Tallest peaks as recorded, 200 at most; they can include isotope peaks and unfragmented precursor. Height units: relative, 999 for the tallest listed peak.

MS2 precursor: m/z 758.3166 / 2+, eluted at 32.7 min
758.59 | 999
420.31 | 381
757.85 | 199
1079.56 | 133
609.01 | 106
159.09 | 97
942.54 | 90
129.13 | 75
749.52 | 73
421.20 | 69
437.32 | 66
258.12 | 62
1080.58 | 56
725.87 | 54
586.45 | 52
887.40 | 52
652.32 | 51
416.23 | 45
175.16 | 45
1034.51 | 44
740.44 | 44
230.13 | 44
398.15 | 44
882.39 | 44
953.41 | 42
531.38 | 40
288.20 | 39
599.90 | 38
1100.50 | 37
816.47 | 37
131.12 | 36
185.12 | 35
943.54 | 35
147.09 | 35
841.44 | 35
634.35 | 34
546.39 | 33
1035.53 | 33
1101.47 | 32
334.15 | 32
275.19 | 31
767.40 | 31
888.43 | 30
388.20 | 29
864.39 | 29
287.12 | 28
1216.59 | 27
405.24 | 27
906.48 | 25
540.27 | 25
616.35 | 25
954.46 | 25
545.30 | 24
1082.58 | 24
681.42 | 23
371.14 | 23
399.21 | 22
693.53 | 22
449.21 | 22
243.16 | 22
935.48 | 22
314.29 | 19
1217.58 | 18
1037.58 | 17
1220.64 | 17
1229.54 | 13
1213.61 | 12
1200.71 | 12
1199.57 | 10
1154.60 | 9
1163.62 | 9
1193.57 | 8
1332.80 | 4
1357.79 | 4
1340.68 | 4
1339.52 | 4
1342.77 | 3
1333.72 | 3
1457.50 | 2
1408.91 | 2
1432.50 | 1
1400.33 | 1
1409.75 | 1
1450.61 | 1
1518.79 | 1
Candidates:
  SAAGEFADDPC[Dioxidation]SSVK (confidence 85%)
Modified residues: dioxidation on C11; Chemical formula: C61H94N16O27S; Monoisotopic mass: 1514.6195 Da; Matched intensity: 32%; Bonds covered: 10 of 14; Protein: Catenin alpha-1 (Ctnna1, P26231); Residues: 106-120; Protein's organism: Mus musculus
Fragment annotation: 129.13 is y1-H2O, 131.12 is a2, 147.09 is y1, 159.09 is b2, 230.13 is b3, 287.12 is b4, 388.20 is a5, 398.15 is b5-H2O, 416.23 is b5, 420.31 is y4, 421.20 is y4 isotope, 545.30 is b6-H2O, 616.35 is b7-H2O, 634.35 is b7, 652.32 is y6, 749.52 is p-H2O²⁺, 767.40 is y7, 882.39 is y8, 935.48 is y9-H2O, 953.41 is y9, 954.46 is y9 isotope, 1082.58 is y10-H2O, 1100.50 is y10, 1101.47 is y10 isotope, 1229.54 is y11

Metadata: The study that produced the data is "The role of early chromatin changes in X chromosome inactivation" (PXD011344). The sample was taken from Mus musculus. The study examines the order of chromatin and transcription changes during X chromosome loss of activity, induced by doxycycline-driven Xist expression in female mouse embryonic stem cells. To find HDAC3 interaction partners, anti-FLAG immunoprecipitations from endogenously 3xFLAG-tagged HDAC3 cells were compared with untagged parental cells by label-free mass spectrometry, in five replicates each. Experimental condition: strain: TX1072 female embryonic stem cell line or derived clone; material: embryonic stem cell nuclear extract; extract: anti-FLAG immunoprecipitation, on-bead digest. The proteins underwent trypsin digestion. Precursors were fragmented using HCD; instrument: Orbitrap Fusion. Expect fragment mass errors of up to 0.5 m/z.